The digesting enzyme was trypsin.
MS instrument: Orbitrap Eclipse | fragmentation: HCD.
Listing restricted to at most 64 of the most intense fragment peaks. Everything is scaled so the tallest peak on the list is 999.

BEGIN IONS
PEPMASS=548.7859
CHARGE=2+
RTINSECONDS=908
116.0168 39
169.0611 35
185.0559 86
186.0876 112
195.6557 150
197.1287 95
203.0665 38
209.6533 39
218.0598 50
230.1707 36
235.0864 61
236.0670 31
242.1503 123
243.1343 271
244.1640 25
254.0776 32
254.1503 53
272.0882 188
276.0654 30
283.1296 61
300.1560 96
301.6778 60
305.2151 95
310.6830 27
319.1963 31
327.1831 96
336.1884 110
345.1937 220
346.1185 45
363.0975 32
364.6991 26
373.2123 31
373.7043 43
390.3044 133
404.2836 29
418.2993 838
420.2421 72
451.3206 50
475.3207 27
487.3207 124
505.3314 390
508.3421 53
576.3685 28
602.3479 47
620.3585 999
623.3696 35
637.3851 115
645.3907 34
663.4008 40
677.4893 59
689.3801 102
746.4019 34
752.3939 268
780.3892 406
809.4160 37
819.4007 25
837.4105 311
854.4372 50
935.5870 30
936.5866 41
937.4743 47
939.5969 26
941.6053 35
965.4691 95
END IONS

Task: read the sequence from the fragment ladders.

For the precursor at m/z 548.7859 in charge state 2+, the neutral mass is 1095.557 Da.

For the b series, read from the N-terminus and start from a proton (1.007):
b1 418.2993: +417.2920 = L/I with the terminal +304.21
b2 505.3314: +87.0321 = S
b3 620.3585: +115.0271 = D
b4 780.3892: +160.0307 = C(+57.02)
b5 837.4105: +57.0213 = G
b6 965.4691: +128.0586 = Q
MH+ minus water minus the last b ion: 113.08 = L/I

Sequence matched: (+304.21)-ISDC(+57.02)GQL (theoretical mass 1095.556 Da). The masses do not tell L from I, so that choice is not read from the ladders.

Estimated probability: 98%
Fragment annotation:
b1 +(+304.21)-I: 418.30
b2 +S: 505.33
b3 +D: 620.36
b4 +C(+57.02): 780.39
b5 +G: 837.41
b6 +Q: 965.47
y2-H2O: 242.15
y2-NH3: 243.13
y3-NH3: 300.16
b2-H2O: 487.32
b3-H2O: 602.35
b5-H2O: 819.40
a1: 390.30
a4: 752.39
a5: 809.42
a6: 937.47
SD-H2O internal: 185.06
GQ internal: 186.09
SD internal: 203.07
C(+57.02)G internal: 218.06
DC(+57.02) internal: 276.07
C(+57.02)GQ internal: 346.12
SDC(+57.02) internal: 363.10
whole tag: 305.22